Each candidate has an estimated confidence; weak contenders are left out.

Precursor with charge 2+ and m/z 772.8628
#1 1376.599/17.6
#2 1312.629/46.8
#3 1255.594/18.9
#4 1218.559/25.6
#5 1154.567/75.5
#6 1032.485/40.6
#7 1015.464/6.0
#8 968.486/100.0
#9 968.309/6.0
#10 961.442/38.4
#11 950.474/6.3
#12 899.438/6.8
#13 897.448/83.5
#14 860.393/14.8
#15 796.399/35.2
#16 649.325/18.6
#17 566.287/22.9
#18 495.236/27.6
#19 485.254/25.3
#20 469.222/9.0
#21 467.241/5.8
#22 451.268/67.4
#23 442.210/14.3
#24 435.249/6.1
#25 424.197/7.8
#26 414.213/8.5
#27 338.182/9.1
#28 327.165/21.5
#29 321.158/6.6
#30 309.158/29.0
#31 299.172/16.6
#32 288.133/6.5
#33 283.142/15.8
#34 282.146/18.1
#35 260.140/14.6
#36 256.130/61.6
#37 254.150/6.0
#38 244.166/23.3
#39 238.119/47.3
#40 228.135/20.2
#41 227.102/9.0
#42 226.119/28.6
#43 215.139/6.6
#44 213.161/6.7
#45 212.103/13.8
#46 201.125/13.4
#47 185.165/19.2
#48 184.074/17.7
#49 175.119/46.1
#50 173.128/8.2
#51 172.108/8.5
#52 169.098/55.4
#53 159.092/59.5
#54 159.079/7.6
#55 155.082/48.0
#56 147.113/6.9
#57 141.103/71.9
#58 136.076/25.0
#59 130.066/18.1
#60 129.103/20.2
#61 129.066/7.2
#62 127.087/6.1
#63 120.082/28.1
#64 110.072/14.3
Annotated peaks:
120.082: immonium F
136.076: immonium Y
141.103: a2
159.092: immonium W
169.098: b2
175.119: y1
226.119: b3
238.119: int. PGT-H2O
256.130: int. PGT
299.172: a4
309.158: b4-H2O
321.158: y2-NH3
327.165: b4
338.182: y2
442.210: int. PGTW
451.268: y3
495.236: b5-H2O
566.287: y4
649.325: y5-CH4SO
796.399: y6-CH4SO
860.393: y6
897.448: y7-CH4SO
961.442: y7
968.486: y8-CH4SO
1015.464: y8-NH3
1032.485: y8
1154.567: y9-CH4SO
1218.559: y9
1312.629: y11-CH4SO
Peptide: APGTWATFM[Oxidation]DIYR, almost certain, 99%
Modified residues: oxidation on M9
Molecular formula: C71H101N17O20S
Theoretical neutral mass: 1543.7130 Da
Mass error: -1.2 ppm
Matched intensity: 71%
Bond coverage: 10 of 12
From protein: Mitochondrial DNA replication protein YHM2 (NCU01689, V5INK3)
Protein positions: 155-167
Taxon: Neurospora crassa
Neutral mass: 1543.711 Da

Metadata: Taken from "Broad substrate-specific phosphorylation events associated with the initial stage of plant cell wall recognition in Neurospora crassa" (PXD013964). Derived from Neurospora crassa. Sample conditions: strain: FGSC 2489; genotype: wild type; medium: Vogel's salts, pre-grown on 2% sucrose; treatment: D-xylose; dose: 2 mM; time: 2 minute. The proteins were cleaved with trypsin. Spectra were acquired on Q Exactive.